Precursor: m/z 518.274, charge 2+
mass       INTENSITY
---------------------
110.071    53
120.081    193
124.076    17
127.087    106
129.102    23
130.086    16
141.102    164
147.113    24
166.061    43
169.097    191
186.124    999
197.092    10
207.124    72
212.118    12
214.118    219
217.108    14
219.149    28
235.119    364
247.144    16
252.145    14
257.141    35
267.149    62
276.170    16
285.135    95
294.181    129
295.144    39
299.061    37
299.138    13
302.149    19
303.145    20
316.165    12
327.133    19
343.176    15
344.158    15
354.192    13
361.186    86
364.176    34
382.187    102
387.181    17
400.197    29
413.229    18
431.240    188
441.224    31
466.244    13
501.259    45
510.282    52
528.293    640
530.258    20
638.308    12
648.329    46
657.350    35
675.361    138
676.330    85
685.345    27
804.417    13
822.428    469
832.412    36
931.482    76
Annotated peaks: 147.11 -> y(1) | 294.18 -> y(2) | 431.24 -> y(3) | 528.29 -> y(4) | 675.36 -> y(5) | 822.43 -> y(6) | 214.12 -> b(2) | 361.19 -> b(3) | 129.10 -> y(1)-H2O | 130.09 -> y(1)-NH3 | 276.17 -> y(2)-H2O | 413.23 -> y(3)-H2O | 510.28 -> y(4)-H2O | 197.09 -> b(2)-NH3 | 343.18 -> b(3)-H2O | 344.16 -> b(3)-NH3 | 186.12 -> a(2) | 207.12 -> PH-CO internal | 219.15 -> VF-CO internal | 235.12 -> PH internal | 247.14 -> VF internal | 257.14 -> HF-CO internal | 267.15 -> FF-CO internal | 285.14 -> HF internal | 295.14 -> FF internal | 382.19 -> FPH internal | 110.07 -> Imm-H | 120.08 -> Imm-F
Best match: NVFFPHFK [99%]
PTMs: none | Chemical formula: C53H70N12O10 | Theoretical neutral mass: 1034.5338 Da | Matched intensity: 77% | Protein match: Ubiquitin-conjugating enzyme E2 variant 3 (UEVLD, Q8IX04) | Taxon: Homo sapiens | Measured neutral mass: 1034.533 Da

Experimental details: Source organism: Homo sapiens. Fragmentation used: HCD.